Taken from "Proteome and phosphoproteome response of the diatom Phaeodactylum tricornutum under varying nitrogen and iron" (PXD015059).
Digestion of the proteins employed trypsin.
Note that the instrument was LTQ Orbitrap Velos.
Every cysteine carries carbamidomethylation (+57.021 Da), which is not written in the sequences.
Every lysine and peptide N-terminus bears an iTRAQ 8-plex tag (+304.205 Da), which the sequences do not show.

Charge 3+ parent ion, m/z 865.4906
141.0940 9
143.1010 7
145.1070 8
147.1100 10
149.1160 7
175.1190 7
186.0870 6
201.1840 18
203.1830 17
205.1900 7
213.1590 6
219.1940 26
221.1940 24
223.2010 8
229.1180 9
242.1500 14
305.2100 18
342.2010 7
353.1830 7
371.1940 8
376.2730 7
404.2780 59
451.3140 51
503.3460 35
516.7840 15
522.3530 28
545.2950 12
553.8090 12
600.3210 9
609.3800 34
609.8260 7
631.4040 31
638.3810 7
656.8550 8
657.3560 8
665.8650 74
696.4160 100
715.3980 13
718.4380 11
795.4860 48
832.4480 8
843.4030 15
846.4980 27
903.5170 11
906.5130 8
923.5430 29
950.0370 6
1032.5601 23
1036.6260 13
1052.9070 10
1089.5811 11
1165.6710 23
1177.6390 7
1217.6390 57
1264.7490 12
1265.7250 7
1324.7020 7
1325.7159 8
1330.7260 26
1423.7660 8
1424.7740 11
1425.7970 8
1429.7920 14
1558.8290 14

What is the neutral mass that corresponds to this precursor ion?
Mass (neutral) 2593.450 Da, computed as (m/z − 1.00728) × 3.

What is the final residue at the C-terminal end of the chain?
K (lysine).

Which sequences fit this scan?
VVQSQGEGQLVELQVSSAK, probability 0.99

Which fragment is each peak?
y4 = 696.4160, b1 = 404.2780, b9 = 1217.6390, y1 = 451.3140, y5 = 795.4860, b2 = 503.3460, y3 = 609.3800, b3 = 631.4040, y6 = 923.5430, y2 = 522.3530, b5 = 846.4980, b10 = 1330.7260, b7 = 1032.5601, y8 = 1165.6710, tag ion = 305.2100, b11 = 1429.7920, b12 = 1558.8290, internal-QL = 242.1500, y7 = 1036.6260, b6 = 903.5170, b8 = 1089.5811, b4 = 718.4380, internal-VE = 229.1180, y6-NH3 = 906.5130, internal-ELQ = 371.1940, internal-ELQ-H2O = 353.1830, internal-LVE = 342.2010, internal-QG = 186.0870, internal-LV = 213.1590

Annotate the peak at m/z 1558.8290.
The ion b12 accounts for m/z 1558.8290: the first 12 residues (VVQSQGEGQLVE), charge 1+.

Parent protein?
Asparagine--tRNA ligase (PTTT1_LOCUS1633, A0A8J9X0Q3), residues 86 to 104.

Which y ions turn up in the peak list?
y1, y2, y3, y4, y5, y6, y7 and y8.

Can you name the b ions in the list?
b1, b2, b3, b4, b5, b6, b7, b8, b9, b10, b11 and b12.